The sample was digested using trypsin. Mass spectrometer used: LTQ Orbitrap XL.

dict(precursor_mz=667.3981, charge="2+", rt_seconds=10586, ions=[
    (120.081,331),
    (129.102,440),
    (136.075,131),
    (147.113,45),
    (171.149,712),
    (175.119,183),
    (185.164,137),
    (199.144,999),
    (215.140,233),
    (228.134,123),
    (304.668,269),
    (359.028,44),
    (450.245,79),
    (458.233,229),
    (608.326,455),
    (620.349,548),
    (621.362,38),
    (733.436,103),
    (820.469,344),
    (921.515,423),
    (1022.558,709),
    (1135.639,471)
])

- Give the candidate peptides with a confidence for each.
  VVITTSIGLGAFR
Confidence in the match: 99%

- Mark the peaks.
  * 175.119 = y1
* 450.245 = y4
* 620.349 = y6
* 733.436 = y7
* 820.469 = y8
* 921.515 = y9
* 1022.558 = y10
* 1135.639 = y11
* 199.144 = b2
* 171.149 = a2
* 215.140 = int IT
* 228.134 = int GLG
* 120.081 = F immonium

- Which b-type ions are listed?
  b2.

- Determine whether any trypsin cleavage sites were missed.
  No, none.